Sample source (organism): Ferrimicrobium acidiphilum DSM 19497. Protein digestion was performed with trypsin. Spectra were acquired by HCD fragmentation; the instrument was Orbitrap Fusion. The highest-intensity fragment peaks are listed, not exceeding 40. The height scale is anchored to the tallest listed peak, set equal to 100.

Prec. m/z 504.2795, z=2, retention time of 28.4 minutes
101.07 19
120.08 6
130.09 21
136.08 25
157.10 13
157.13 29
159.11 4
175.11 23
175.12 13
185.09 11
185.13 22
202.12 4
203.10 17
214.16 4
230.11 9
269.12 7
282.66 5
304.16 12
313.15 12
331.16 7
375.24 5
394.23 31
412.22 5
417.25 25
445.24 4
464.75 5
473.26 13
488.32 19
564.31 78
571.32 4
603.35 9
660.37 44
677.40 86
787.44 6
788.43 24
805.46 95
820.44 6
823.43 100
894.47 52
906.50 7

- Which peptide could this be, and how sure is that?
  1) TTQLFLER, near certain

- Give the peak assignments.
  y6 = 805.46 | y5 = 677.40 | y4 = 564.31 | y5-NH3 = 660.37 | y6-H2O++ = 394.23 | y3 = 417.25 | y6-NH3 = 788.43 | a2 = 175.11 | imm Q = 101.07 | b2 = 203.10 | y1 = 175.12 | y2 = 304.16 | b3-H2O = 313.15 | b2-H2O = 185.09 | int TQ = 230.11 | b3 = 331.16 | y7 = 906.50 | y6-H2O = 787.44 | imm F = 120.08 | y4++ = 282.66 | y7-NH3++ = 445.24 | int TQ-CO = 202.12
Likely also present: IAYGDLTVR, charge 2, m/z 504.28; its peaks: b2 = 185.13 | y3 = 375.24 | y4 = 488.32 | y5 = 603.35 | y7 = 823.43 | y8 = 894.47